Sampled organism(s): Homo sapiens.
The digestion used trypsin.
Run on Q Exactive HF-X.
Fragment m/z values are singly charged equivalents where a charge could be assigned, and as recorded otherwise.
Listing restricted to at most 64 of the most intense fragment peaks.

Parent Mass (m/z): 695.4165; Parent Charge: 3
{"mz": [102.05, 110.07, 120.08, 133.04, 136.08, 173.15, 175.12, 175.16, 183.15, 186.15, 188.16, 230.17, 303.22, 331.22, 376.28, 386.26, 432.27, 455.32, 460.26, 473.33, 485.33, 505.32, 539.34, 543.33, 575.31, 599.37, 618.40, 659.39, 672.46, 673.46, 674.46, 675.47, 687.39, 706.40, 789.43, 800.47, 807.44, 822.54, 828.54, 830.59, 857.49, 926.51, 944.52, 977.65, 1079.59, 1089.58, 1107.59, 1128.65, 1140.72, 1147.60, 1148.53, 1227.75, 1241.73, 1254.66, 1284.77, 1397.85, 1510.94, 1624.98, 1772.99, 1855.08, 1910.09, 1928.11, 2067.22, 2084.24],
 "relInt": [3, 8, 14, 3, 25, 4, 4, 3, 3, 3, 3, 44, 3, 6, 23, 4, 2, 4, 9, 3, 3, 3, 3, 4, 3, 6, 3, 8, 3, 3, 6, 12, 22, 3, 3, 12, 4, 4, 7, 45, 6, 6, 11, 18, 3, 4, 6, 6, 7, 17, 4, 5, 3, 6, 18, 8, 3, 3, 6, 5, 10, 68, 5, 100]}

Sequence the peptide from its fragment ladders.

The precursor m/z of 695.4165 at charge 3+ translates to a neutral mass of 2083.228 Da.

Take water plus a proton (19.018) as the start and read the y series from the C-terminus:
y1 376.28: +357.26 = K(+229.16)
y3 830.59: +454.31 = a gap that could be K(+229.16) + P
y4 977.65: +147.06 = F
y5 1140.72: +163.07 = Y
y6 1227.75: +87.03 = S
y7 1284.77: +57.02 = G
y8 1397.85: +113.08 = L/I
y9 1510.94: +113.09 = L/I
y10 1624.98: +114.04 = N
Remaining mass between the last y ion and MH+: 459.25 = a gap that could be E + T, or M + V, after taking off the terminal +229.16

From a start of one proton (1.007), the b ions read from the N-terminal end:
b1 331.22: +330.21 = T with the terminal +229.16
b2 460.26: +129.04 = E
b4 687.39: +227.13 = a gap that could be A + R, or L/I + N, or Q + V
b5 800.47: +113.08 = L/I
b6 857.49: +57.02 = G
b7 944.52: +87.03 = S
b8 1107.59: +163.07 = Y
b9 1254.66: +147.07 = F
Going from the last b ion to the whole peptide (MH+ minus water): 811.56 = a gap, not read here

These steps get as far as (tmt)-TENLLGSYF[454.31 Da]K(tmt), leaving the gaps open. L = Leu or Ile.

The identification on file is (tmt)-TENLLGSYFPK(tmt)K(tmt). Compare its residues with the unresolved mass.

454.31: PK(tmt), 454.311 by calculation
The peptide's calculated mass is 2083.229 Da.

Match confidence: near certain, 99%
Assigned peaks:
y1 376.28
y3 830.59
y4 977.65
y5 1140.72
y6 1227.75
y7 1284.77
y8 1397.85
y9 1510.94
y10 1624.98
b1 331.22
b2 460.26
b4 687.39
b5 800.47
b6 857.49
b7 944.52
b8 1107.59
b9 1254.66
b7-H2O 926.51
b8-H2O 1089.58
a1 303.22
a2 432.27
a4 659.39
a8 1079.59
prec 2084.24
Imm-E 102.05
Imm-F 120.08
Imm-Y 136.08
tag ion 230.17